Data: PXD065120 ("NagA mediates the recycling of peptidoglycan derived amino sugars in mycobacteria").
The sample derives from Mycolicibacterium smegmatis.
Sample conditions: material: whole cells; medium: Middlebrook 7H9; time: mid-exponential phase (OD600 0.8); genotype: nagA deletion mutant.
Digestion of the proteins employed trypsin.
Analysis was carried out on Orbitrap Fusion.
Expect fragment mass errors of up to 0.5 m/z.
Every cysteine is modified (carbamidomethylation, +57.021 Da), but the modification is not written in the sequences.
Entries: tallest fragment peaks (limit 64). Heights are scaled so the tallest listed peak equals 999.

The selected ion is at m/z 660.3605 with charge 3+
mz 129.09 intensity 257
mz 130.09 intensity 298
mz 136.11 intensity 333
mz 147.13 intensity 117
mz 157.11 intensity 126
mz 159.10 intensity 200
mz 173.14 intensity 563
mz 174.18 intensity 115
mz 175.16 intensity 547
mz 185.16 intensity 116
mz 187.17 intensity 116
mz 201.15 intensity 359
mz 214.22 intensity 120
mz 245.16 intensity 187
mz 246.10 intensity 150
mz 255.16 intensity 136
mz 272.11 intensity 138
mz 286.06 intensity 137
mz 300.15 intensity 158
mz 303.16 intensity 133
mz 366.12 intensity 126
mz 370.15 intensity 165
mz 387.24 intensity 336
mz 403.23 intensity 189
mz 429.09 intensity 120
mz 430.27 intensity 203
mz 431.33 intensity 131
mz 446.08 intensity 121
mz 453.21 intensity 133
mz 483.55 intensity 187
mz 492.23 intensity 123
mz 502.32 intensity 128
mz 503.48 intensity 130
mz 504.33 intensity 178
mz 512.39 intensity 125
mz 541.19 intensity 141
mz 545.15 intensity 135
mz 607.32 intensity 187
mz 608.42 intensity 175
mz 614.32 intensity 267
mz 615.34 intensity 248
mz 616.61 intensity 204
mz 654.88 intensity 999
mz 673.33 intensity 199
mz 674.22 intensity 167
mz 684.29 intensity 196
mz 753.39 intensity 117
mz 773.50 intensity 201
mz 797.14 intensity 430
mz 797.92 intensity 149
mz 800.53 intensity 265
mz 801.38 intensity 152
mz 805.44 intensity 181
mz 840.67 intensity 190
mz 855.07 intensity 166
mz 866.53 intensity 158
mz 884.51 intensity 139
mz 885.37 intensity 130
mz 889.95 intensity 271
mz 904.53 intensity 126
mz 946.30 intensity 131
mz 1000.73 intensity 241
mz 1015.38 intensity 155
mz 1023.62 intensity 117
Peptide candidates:
- RDDAPEVTVLLRPSGTPR: 0.99
Elemental formula: C84H143N27O28; Calculated mass: 1978.0596 Da; Mass error: +0.0 ppm; Explained intensity: 27%; Bond coverage: 8 of 17; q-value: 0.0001; Order not fixed by the main ion series: R1-D3, A4-E6, V7-T8, L10-R12, P13-S14, T16-P17
Identified fragments:
175.16: y1+
187.17: y3++
430.27: y4+
614.32: y6+
797.14: y15++
387.24: b3+
684.29: b6+
884.51: b8+
492.23: b9++
157.11: y1-H2O+
753.39: y7-NH3+
866.53: y8-NH3+
370.15: b3-NH3+
129.09: a1+
255.16: b2-NH3+ or y2-NH3+
272.11: b2+ or y2+